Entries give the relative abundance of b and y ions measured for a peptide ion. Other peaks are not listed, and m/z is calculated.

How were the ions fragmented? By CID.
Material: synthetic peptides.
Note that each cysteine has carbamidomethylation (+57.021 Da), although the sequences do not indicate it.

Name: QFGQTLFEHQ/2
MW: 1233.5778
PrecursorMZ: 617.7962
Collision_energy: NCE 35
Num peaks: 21
276.134 6 b2
284.135 14 y2
333.156 8 b3
387.693 3 y6++
413.178 19 y3
451.722 5 y7++
461.214 8 b4
480.233 6 y8++
544.762 21 b9++
553.767 14 y9++
560.246 100 y4
562.262 19 b5
673.330 32 y5
675.346 8 b6
774.378 46 y6
822.414 3 b7
902.437 3 y7
951.457 5 b8
959.458 33 y8
1088.516 16 b9
1106.526 2 y9

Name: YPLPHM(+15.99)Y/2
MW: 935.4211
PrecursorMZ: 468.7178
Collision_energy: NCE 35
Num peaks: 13
182.081 1 y1
261.123 24 b2
304.663 3 b5++
329.117 21 y2
338.660 24 y5++
374.207 18 b3
378.181 19 b6++
387.186 100 y6++
563.228 54 y4
608.319 19 b5
676.312 38 y5
755.354 3 b6
773.365 19 y6

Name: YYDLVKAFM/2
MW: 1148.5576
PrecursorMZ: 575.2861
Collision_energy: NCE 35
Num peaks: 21
297.127 14 y2
298.167 5 y5++
327.134 24 b2
354.709 4 y6++
368.164 2 y3
391.708 29 b6++
412.223 5 y7++
427.226 6 b7++
442.161 27 b3
493.754 31 y8++
496.259 40 y4
500.761 33 b8++
555.245 21 b4
595.327 38 y5
654.313 25 b5
708.411 20 y6
782.408 5 b6
823.438 100 y7
853.445 15 b7
986.502 11 y8
1000.514 43 b8

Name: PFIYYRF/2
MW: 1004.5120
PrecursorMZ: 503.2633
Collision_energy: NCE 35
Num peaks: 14
166.086 20 y1
245.128 60 b2
322.187 9 y2
358.213 24 b3
381.203 1 y5++
420.724 58 b6++
454.737 3 y6++
485.251 66 y3
521.276 5 b4
648.314 67 y4
684.339 3 b5
761.398 100 y5
840.440 25 b6
908.466 14 y6

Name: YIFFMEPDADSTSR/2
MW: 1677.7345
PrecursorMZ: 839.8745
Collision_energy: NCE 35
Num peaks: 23
277.155 5 b2
363.199 2 y3
424.223 13 b3
450.231 11 y4
554.732 10 y10++
565.258 6 y5
571.292 11 b4
628.267 3 y11++
636.295 16 y6
702.332 73 b5
751.322 5 y7
758.343 2 y13++
831.375 78 b6
848.374 100 y8
977.417 63 y9
1108.458 35 y10
1114.491 5 b9
1229.518 3 b10
1255.526 24 y11
1316.550 2 b11
1402.594 11 y12
1417.598 3 b12
1504.630 3 b13

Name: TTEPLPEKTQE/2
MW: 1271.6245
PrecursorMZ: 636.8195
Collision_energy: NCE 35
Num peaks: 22
203.103 3 b2
276.119 3 y2
332.145 16 b3
366.182 10 y6++
377.167 5 y3
422.724 2 y7++
429.198 2 b4
471.251 24 y8++
499.264 2 b9++
505.262 9 y4
535.772 23 y9++
542.282 35 b5
563.293 36 b10++
586.296 3 y10++
731.357 83 y6
768.377 5 b7
844.441 3 y7
896.472 6 b8
941.494 100 y8
997.520 8 b9
1070.536 7 y9
1125.579 8 b10

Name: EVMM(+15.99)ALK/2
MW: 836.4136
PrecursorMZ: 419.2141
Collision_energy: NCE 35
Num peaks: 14
147.113 100 y1
229.118 11 b2
239.638 6 y4++
260.197 91 y2
305.159 100 y5++
331.234 83 y3
354.693 74 y6++
360.159 23 b3
478.269 11 y4
507.194 11 b4
578.231 57 b5
609.310 31 y5
691.315 97 b6
708.378 51 y6

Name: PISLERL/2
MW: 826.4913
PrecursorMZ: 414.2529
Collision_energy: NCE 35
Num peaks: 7
211.144 22 b2
288.203 2 y2
298.176 4 b3
348.706 6 b6++
530.330 6 y4
617.362 100 y5
730.446 6 y6

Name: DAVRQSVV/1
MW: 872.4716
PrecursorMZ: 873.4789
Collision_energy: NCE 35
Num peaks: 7
442.241 9 b4
570.299 2 b5
588.346 3 y5
657.331 4 b6
687.415 3 y6
756.400 12 b7
758.452 100 y7

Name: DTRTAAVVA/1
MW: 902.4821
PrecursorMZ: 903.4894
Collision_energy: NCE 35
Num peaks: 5
616.305 1 b6
687.415 3 y7
715.373 3 b7
788.462 100 y8
814.442 7 b8

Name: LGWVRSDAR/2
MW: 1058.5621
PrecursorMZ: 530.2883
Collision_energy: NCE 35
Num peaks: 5
175.119 3 y1
246.156 61 y2
473.746 2 y8++
814.421 100 b7
885.458 2 b8